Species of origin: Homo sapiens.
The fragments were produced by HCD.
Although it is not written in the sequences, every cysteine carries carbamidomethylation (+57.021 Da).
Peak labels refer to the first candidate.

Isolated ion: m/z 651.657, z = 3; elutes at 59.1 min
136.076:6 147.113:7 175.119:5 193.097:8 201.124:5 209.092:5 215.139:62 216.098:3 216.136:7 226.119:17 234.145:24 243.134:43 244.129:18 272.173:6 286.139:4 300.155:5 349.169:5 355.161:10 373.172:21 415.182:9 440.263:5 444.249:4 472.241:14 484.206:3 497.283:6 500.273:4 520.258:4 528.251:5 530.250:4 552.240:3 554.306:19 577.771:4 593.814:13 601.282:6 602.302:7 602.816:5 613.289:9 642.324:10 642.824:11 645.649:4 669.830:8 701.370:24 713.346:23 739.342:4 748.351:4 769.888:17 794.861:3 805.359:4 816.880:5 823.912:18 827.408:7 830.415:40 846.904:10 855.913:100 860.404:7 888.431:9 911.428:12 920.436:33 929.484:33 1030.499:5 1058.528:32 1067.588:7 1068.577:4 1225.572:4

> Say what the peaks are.
147.113 = y1 +K; 234.145 = y2 +S; 349.169 = y3 +D; 520.258 = y9^2; 577.771 = y10^2 +D; 1225.572 = y11 +A; 613.289 = y11^2; 669.830 = y12^2 +L; 713.346 = y13^2 +S; 769.888 = y14^2 +L; 827.408 = y15^2 +D; 855.913 = y16^2 +G; 920.436 = y17^2 +E; 243.134 = b2 +LE; 300.155 = b3 +G; 415.182 = b4 +D; 860.404 = b16^2; 216.136 = y2-H2O; 823.912 = y16-CH4SO^2; 846.904 = y16-H2O^2; 888.431 = y17-CH4SO^2; 215.139 = a2; 645.649 = prec-H2O^3; 201.124 = LS internal; 286.139 = GDL internal

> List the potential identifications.
1. LEGDLSLADKDM(+15.99)TAKDSK [very strong]
Probable second peptide in the scan: DKEVEFGGPAPR, charge 2, m/z 651.33; its peaks: 175.119 = y1; 244.129 = b2; 272.173 = y2; 373.172 = b3; 440.263 = y4; 472.241 = b4; 497.283 = y5; 554.306 = y6; 601.282 = b5; 701.370 = y7; 748.351 = b6; 830.415 = y8; 929.484 = y9; 1058.528 = y10